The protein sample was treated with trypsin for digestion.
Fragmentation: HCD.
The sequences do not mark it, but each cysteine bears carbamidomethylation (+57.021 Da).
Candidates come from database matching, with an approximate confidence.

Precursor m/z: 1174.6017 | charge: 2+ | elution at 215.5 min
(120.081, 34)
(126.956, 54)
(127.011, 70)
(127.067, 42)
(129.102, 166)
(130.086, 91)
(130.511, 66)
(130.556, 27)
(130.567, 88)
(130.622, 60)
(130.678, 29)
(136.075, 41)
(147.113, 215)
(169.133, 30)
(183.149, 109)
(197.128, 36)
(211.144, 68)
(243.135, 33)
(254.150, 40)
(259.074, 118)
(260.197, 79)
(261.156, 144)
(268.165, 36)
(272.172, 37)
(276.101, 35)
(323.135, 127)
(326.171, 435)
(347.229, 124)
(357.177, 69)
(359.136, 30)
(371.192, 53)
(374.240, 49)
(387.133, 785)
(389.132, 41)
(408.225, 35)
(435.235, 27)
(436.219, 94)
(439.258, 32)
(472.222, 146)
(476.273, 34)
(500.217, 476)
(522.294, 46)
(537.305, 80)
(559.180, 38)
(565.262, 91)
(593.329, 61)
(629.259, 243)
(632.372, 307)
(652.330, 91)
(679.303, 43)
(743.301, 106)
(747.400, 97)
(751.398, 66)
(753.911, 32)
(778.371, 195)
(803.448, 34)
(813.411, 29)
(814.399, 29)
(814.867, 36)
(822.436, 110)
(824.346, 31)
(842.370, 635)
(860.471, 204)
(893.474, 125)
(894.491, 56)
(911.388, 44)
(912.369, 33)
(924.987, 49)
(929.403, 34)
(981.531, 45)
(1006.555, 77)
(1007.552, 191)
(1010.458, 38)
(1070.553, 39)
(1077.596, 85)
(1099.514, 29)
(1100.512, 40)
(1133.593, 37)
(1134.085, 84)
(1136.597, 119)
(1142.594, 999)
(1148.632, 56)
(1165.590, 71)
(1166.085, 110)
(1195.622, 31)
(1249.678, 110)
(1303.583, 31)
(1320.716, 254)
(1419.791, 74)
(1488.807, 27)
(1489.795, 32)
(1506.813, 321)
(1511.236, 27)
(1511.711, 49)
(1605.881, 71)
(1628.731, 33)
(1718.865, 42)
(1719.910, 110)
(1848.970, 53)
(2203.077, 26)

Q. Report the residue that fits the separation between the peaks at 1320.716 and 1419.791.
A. Between the peaks lies a gap of 99.075, matching valine (V), for which the residue mass is 99.068.

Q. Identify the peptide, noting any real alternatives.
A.
  [-17.0265]-QM[+15.9949]QLENVSVALEFLDRESIK, 0.99

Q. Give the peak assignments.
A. {"120.081": "imm. F", "129.102": "y1-H2O", "130.086": "y1-NH3", "147.113": "y1", "243.135": "LE internal", "259.074": "b2", "260.197": "y2", "276.101": "M[+15.9949]Q internal", "323.135": "b3-CH4SO", "347.229": "y3", "357.177": "LEN internal", "359.136": "a3", "371.192": "QLE internal", "387.133": "b3", "436.219": "b4-CH4SO", "472.222": "a4", "476.273": "y4", "500.217": "b4", "565.262": "b5-CH4SO", "629.259": "b5", "632.372": "y5", "679.303": "b6-CH4SO", "743.301": "b6", "747.400": "y6", "753.911": "y13++", "778.371": "b7-CH4SO", "803.448": "y14++", "842.370": "b7", "911.388": "b8-H2O", "912.369": "b8-NH3", "924.987": "y16++", "929.403": "b8", "981.531": "y17++", "1007.552": "y8", "1010.458": "b9-H2O", "1099.514": "b10", "1100.512": "b10 13C", "1136.597": "y9", "1142.594": "precursor-CH4SO++", "1165.590": "precursor-H2O++", "1166.085": "precursor-NH3++", "1249.678": "y10", "1320.716": "y11", "1419.791": "y12", "1488.807": "y13-H2O", "1489.795": "y13-NH3", "1506.813": "y13", "1605.881": "y14", "1848.970": "y16"}

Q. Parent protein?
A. Filamin-A (FLNA, P21333), residues 101 to 120; it is shared, with other genes numbering 1.

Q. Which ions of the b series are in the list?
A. b2, b3, b4, b5, b6, b7, b8 and b10.

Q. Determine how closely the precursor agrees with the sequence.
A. Theoretical m/z 1174.5938; mass error +6.8 ppm.

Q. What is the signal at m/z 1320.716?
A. m/z 1320.716: y11, the last 11 residues (ALEFLDRESIK), charge 1+.